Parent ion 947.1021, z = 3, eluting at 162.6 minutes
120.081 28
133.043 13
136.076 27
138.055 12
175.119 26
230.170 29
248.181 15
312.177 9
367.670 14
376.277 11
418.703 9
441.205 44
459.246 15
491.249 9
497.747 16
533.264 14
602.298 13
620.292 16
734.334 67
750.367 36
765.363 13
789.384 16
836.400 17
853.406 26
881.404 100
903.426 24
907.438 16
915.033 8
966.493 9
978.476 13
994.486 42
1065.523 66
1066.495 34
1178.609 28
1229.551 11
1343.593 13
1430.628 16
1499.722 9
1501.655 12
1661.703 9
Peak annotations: y1 +R at 175.119, y2 +H at 312.177, y3 +F at 459.246, y6 +GC[Carbamidomethyl]I at 789.384, y7 +N at 903.426, y8 +Y at 1066.495, y9 +Y at 1229.551, y10 +N at 1343.593, y11 +S at 1430.628, y12 +A at 1501.655, y13 +C[Carbamidomethyl] at 1661.703, b2 +[TMT6plex]-TC[Carbamidomethyl] at 491.249, b3 +E at 620.292, b4 +N at 734.334, b5 +F at 881.404, b6 +L at 994.486, b7 +A at 1065.523, b8 +L at 1178.609, a5 at 853.406, a6 at 966.493, F immonium at 120.081, C(cam) immonium at 133.043, Y immonium at 136.076, tag ion at 230.170
Peptide candidates:
1. [TMT6plex]-TC[Carbamidomethyl]ENFLALC[Carbamidomethyl]ASNYYNGC[Carbamidomethyl]IFHR, 0.99
Mods: a TMT 6/10/11-plex tag on the N-terminus, carbamidomethylation on C2, carbamidomethylation on C9 and carbamidomethylation on C17 | Mass error: -1.2 ppm | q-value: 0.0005 | From protein: Peptidyl-prolyl cis-trans isomerase-like 3 (PPIL3, Q9H2H8) | Position in protein: 24-44 | Organism: Homo sapiens | Observed mass: 2838.284 Da | Order taken from the database: T1-C2, G16-I18

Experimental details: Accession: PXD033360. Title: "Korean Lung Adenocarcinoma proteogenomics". This one is from Homo sapiens. Experimental condition: material: lung tissue; clinical group: never-smoker lung adenocarcinoma without EGFR or ALK alteration; extract: tryptic peptides, high-pH reversed-phase fraction, global proteome; fraction: 7. The proteins underwent trypsin digestion. Spectra were acquired by HCD fragmentation; the instrument was Q Exactive.